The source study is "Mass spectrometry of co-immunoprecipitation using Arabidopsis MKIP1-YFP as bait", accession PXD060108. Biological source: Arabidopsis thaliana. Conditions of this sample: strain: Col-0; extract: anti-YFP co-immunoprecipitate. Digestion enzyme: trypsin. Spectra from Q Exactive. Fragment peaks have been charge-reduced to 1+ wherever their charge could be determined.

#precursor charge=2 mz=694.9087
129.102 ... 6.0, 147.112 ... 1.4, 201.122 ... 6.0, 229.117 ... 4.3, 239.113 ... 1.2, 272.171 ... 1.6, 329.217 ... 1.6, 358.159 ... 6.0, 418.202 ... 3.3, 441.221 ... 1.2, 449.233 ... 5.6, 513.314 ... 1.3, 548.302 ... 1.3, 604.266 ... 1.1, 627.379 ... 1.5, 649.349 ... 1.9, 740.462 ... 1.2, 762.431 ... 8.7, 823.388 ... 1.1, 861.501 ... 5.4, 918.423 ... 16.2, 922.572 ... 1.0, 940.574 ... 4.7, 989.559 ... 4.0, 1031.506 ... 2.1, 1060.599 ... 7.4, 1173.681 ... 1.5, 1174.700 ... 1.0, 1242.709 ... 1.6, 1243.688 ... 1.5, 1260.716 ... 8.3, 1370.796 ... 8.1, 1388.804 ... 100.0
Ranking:
#1 KSIAQVLTVSSQK (99%)
Mods: none | Chemical formula: C60H109N17O20 | Share of listed intensity explained: 75% | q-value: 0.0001 | Measured neutral mass: 1387.803 Da | Residues the ladder does not order: S10-Q12
Interpreted peaks: 129.102 y1-H2O, 147.112 y1, 329.217 b3, 449.233 y4, 548.302 y5, 627.379 b6, 649.349 y6, 740.462 b7, 762.431 y7, 861.501 y8, 922.572 b9-H2O, 940.574 b9, 989.559 y9, 1060.599 y10, 1173.681 y11, 1242.709 b12, 1243.688 y12-NH3, 1260.716 y12, 1388.804 parent